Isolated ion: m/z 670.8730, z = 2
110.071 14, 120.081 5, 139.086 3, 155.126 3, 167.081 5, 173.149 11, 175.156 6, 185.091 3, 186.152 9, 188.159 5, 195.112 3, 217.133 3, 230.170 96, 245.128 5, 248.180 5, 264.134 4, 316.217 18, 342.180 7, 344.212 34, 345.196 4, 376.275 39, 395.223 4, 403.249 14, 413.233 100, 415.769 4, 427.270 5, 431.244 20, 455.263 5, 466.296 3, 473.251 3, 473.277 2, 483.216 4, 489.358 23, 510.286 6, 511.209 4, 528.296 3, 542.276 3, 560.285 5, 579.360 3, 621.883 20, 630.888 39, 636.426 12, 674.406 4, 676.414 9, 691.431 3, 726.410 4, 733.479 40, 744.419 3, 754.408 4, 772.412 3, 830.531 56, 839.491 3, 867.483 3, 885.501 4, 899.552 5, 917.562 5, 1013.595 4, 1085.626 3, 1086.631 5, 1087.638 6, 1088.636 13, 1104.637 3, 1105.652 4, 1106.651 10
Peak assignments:
ion	m/z
y1	376.275
y2	489.358
y3	636.426
y4	733.479
y5	830.531
y5^2+	415.769
b1	344.212
b2	511.209
y6-H3PO4	899.552
b2-H3PO4	413.233
b3-H3PO4	510.286
b5-H3PO4	754.408
b6-H3PO4	867.483
a1	316.217
a2	483.216
precursor-H3PO4^2+	621.883
internal PP	195.112
internal PF-CO	217.133
internal PF	245.128
internal PPF	342.180
internal PPFL	455.263
imm. F	120.081
cleaved tag	230.170
Potential peptides: {"(+229.16)-NS(+79.97)PPFLK(+229.16)": "99%"}
Modified residues: a TMT 6/10/11-plex tag on the N-terminus, phosphorylation on S2 and a TMT 6/10/11-plex tag on K7; Calculated mass: 1339.7307 Da; Error: +0.6 ppm; Cleavages seen: 6 of 6; Source protein: Zinc finger protein 318 (ZNF318, Q5VUA4); Protein's organism: Homo sapiens; Order taken from the database: none

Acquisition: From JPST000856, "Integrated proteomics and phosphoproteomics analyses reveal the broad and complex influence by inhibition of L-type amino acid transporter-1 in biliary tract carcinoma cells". Taxon: Homo sapiens. Sample details: strain: HuCCT1; material: biliary tract cancer cells; extract: IMAC phosphopeptide enrichment. Peptides were generated by digestion with trypsin. Instrument for these spectra: Q Exactive.